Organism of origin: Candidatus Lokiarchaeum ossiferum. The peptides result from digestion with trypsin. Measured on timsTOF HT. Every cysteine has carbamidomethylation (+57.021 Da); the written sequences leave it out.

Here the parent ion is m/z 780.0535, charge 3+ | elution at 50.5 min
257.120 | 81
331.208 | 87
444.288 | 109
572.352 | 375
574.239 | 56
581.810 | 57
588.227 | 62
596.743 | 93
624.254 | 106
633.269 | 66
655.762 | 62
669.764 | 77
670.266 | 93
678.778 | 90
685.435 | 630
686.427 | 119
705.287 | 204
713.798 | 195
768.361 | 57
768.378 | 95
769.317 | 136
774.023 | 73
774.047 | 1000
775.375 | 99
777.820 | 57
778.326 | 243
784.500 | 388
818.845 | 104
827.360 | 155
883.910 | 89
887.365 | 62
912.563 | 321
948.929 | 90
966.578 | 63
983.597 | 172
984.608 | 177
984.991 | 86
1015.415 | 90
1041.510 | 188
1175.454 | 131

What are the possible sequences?
1. QQNDDRFQCYAQVIQIVGR, confident, 99%

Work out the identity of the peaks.
mz,ion
257.120,b2
331.208,y3
444.288,y4
572.352,y5
588.227,b9-17^2
596.743,b9^2
669.764,b10-17^2
670.266,b10-17^2 iso1
685.435,y6
705.287,b11-17^2
713.798,b11^2
769.317,b12-17^2
774.047,p-18^3
777.820,b12^2
784.500,y7
818.845,b13-17^2
827.360,b13^2
883.910,b14^2
887.365,b7-17
912.563,y8
966.578,y9-17
983.597,y9
984.608,y9 iso1
1015.415,b8-17
1041.510,y17^2
1175.454,b9-17

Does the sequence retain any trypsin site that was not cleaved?
Missed after R6; count 1.

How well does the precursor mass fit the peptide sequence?
Taking 780.0501 as the calculated m/z, the error equals +4.4 ppm.

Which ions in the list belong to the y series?
y3, y4, y5, y6, y7, y8, y9 and y17.